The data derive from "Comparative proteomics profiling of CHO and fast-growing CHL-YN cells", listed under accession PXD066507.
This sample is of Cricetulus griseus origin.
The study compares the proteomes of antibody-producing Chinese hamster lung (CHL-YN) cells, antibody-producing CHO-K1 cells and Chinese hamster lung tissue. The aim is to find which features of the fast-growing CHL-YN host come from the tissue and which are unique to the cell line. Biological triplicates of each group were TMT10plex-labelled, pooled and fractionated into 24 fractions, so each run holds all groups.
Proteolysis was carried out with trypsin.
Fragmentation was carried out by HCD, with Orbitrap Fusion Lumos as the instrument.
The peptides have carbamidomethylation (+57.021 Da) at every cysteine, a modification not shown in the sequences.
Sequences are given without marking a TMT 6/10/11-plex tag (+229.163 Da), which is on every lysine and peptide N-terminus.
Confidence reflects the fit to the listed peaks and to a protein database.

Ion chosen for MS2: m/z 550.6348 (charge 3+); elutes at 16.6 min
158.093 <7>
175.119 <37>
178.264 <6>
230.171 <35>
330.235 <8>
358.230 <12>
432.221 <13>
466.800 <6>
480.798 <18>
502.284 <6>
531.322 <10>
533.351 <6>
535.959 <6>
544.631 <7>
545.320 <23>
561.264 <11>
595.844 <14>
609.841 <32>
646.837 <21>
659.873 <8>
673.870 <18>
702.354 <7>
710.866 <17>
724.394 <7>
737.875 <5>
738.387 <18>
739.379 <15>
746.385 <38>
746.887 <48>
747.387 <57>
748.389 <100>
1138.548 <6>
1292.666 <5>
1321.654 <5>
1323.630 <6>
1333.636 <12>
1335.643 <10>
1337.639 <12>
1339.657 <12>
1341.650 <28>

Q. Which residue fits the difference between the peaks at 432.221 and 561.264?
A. Peak-to-peak difference 129.043; matches glutamate (E), residue mass 129.043.

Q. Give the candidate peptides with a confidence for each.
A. QGSTKEEQER
Assignment confidence: confident, 99%

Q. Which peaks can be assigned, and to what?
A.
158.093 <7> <y1-17>
175.119 <37> <y1>
178.264 <6> <?>
230.171 <35> <tag ion>
330.235 <8> <a1>
358.230 <12> <b1>
432.221 <13> <y3>
466.800 <6> <?>
480.798 <18> <b5^2>
502.284 <6> <b3>
531.322 <10> <?>
533.351 <6> <?>
535.959 <6> <?>
544.631 <7> <prec-18^3>
545.320 <23> <b6^2>
561.264 <11> <y4>
595.844 <14> <?>
609.841 <32> <b7^2>
646.837 <21> <y9^2>
659.873 <8> <?>
673.870 <18> <b8^2>
702.354 <7> <?>
710.866 <17> <?>
724.394 <7> <?>
737.875 <5> <?>
738.387 <18> <b9^2>
739.379 <15> <?>
746.385 <38> <?>
746.887 <48> <?>
747.387 <57> <?>
748.389 <100> <?>
1138.548 <6> <?>
1292.666 <5> <y9>
1321.654 <5> <?>
1323.630 <6> <?>
1333.636 <12> <?>
1335.643 <10> <?>
1337.639 <12> <?>
1339.657 <12> <?>
1341.650 <28> <?>

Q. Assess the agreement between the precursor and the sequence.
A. Computed m/z 550.6335, giving +2.4 ppm error.

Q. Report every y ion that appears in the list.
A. y1, y3, y4 and y9.

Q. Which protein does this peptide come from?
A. NOP14 nucleolar protein (Nop14, A0A8C2LPU1), residues 786 to 795.

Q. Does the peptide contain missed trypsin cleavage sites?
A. 1; cleavage was missed after K5.